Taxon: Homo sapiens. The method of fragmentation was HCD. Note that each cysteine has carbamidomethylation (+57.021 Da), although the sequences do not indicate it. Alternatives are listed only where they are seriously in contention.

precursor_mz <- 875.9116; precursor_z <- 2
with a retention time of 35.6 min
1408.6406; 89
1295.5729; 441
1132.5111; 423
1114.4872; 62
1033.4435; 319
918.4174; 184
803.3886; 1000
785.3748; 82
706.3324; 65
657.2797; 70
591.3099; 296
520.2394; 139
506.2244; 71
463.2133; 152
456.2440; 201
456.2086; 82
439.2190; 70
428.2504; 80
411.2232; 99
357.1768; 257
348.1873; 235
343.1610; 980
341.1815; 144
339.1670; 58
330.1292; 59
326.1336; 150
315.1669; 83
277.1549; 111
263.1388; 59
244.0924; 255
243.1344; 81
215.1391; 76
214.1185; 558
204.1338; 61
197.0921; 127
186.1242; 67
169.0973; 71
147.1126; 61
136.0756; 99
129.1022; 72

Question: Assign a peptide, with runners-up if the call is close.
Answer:
  VNELYVDDPDKDSGGK (prob. 0.99)

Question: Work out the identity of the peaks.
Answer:
m/z 129.10: y1-H2O
m/z 136.08: Y immonium
m/z 147.11: y1
m/z 186.12: a2
m/z 197.09: b2-NH3
m/z 204.13: y2
m/z 214.12: b2
m/z 215.14: internal EL-CO
m/z 243.13: internal EL
m/z 244.09: internal NE
m/z 263.14: internal YV
m/z 277.15: internal LY
m/z 315.17: a3
m/z 326.13: b3-NH3
m/z 330.13: internal VDD
m/z 339.17: internal NEL-H2O
m/z 341.18: internal PDK
m/z 343.16: b3
m/z 348.19: y4
m/z 357.18: internal NEL
m/z 428.25: a4
m/z 439.22: b4-NH3
m/z 456.21: internal DPDK
m/z 456.24: b4
m/z 463.21: y5
m/z 520.24: internal NELY
m/z 591.31: y6
m/z 706.33: y7
m/z 785.37: y8-H2O
m/z 803.39: y8
m/z 918.42: y9
m/z 1033.44: y10
m/z 1132.51: y11
m/z 1295.57: y12

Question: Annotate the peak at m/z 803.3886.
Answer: At m/z 803.3886 the ion is y8, which denotes the last 8 residues (PDKDSGGK), charge 1+.

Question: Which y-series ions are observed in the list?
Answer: y1, y2, y4, y5, y6, y7, y8, y9, y10, y11 and y12.